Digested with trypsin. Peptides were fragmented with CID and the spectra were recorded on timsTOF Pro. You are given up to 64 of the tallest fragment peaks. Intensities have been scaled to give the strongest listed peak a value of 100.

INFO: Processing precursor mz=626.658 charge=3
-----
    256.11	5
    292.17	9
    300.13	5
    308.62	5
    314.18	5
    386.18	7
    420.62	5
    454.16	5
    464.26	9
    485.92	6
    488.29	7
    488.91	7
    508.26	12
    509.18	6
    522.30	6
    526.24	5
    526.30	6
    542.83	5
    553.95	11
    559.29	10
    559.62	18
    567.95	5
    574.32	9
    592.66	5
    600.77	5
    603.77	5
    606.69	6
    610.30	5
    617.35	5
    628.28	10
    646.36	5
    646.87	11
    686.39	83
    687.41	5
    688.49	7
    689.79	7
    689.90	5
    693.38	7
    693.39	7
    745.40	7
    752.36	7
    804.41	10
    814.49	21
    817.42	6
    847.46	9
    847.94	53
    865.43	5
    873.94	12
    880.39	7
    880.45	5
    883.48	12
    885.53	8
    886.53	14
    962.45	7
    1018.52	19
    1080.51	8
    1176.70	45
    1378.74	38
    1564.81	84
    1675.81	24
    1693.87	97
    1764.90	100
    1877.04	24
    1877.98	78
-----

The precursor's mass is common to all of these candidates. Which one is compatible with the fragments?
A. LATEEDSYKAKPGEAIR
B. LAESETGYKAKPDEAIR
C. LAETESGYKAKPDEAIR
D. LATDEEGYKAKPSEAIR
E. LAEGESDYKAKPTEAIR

It's E: LAEGESDYKAKPTEAIR. Ion matches (b and y): 2 for A, 3 for B, 3 for C, 2 for D and 8 for E.

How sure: secure
Assigned peaks: 488.29 [y4], 646.36 [y11(2+)], 686.39 [y6], 745.40 [y13-H2O(2+)], 814.49 [y7], 873.94 [y16-H2O(2+)], 885.53 [y8], 1176.70 [y10], 1378.74 [y12], 1564.81 [y14], 1693.87 [y15], 1764.90 [y16], 1877.98 [prec]